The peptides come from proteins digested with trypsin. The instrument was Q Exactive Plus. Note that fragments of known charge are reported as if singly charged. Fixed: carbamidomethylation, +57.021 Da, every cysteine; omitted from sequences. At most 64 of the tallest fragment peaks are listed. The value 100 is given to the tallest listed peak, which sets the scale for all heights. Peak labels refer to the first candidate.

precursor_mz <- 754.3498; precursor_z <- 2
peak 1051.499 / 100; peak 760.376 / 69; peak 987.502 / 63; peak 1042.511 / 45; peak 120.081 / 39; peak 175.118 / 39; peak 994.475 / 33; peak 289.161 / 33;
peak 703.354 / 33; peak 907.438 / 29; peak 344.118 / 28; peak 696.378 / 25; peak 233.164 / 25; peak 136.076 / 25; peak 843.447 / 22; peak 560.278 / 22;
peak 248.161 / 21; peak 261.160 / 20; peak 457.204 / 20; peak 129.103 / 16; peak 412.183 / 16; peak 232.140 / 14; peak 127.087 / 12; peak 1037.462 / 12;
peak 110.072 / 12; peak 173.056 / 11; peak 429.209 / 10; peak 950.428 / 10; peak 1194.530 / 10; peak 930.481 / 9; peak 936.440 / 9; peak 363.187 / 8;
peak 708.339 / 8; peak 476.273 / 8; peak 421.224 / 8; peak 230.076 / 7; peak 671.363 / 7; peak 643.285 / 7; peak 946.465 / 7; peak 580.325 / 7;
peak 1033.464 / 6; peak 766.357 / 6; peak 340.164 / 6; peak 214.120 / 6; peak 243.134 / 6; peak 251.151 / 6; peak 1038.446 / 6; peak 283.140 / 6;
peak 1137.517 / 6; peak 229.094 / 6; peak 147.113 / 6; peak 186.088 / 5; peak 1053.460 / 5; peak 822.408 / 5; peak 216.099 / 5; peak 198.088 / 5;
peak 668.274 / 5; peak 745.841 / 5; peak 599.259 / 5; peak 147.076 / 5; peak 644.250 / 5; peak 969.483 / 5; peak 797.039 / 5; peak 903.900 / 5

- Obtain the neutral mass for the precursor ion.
  With 1.00728 as the proton mass, (m/z − 1.00728) × 2 = 1506.685 Da.

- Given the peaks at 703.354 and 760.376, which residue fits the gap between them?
  Peak-to-peak difference 57.022; matches glycine (G), residue mass 57.021.

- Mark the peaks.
  120.081,F immonium
173.056,b2
175.118,y1
186.088,internal GQ
229.094,internal GGN
230.076,b3
283.140,internal PGQ
340.164,internal GPGQ
344.118,b4
421.224,y3
429.209,a5
457.204,b5
696.378,y7-CH4SO
703.354,y6
745.841,parent-NH3++
760.376,y7
843.447,y8-CH4SO
907.438,y8
930.481,y9-CH4SO
987.502,y10-CH4SO
994.475,y9
1051.499,y10

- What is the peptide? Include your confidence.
  DGGNLGSFGPGQM[Oxidation]VR, probability 99%

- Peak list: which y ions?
  y1, y3, y6, y7, y8, y9 and y10.

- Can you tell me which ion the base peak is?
  m/z 1051.499 is identified as y10, representing the last 10 residues (GSFGPGQMVR), charge 1+.

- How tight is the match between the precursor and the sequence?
  theoretical_mz=754.3515; error=-2.3 ppm.